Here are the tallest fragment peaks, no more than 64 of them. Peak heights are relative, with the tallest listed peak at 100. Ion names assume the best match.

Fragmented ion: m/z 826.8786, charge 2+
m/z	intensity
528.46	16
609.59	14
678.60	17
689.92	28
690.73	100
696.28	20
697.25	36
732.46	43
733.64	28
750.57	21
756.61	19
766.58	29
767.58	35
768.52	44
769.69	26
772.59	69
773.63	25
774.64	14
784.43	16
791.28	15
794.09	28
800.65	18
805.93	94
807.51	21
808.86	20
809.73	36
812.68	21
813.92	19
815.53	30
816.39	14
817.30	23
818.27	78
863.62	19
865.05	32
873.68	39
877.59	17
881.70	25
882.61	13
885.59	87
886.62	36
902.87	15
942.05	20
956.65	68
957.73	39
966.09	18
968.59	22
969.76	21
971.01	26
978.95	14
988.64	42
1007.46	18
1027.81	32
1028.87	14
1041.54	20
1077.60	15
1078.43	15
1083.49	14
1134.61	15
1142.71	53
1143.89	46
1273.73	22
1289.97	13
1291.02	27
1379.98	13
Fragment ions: 528.46: y4, 696.28: y12++, 750.57: b7-H2O, 768.52: b7, 769.69: b7 13C, 772.59: y6, 773.63: y6 13C, 818.27: precursor-H2O++, 863.62: b8-H2O, 881.70: b8, 882.61: b8 13C, 885.59: y7, 886.62: y7 13C, 956.65: y8, 957.73: y8 13C, 968.59: a9, 1027.81: y9, 1028.87: y9 13C, 1142.71: y10, 1143.89: y10 13C
Peptide candidates:
1) FDTFDAALDEFFSK (confidence 99%)
PTMs: none; Chemical formula: C78H105N15O25; Theoretical neutral mass: 1651.7406 Da; Error: +1.2 ppm; Bond coverage: 7 of 13; Precursor neutral mass: 1651.743 Da; Stretches of unproven order: F1-D2, T3-F4, D9-E10, F11-K14

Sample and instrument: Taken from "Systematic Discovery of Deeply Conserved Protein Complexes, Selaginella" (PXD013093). The sample analysed here came from Selaginella moellendorffii. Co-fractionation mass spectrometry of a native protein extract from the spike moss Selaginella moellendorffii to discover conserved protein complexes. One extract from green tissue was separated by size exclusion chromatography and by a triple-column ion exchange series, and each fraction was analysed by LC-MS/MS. The peptides come from proteins digested with trypsin. Mass spectrometer used: Orbitrap Fusion Lumos. MS2 resolution: low (0.5 m/z tolerance).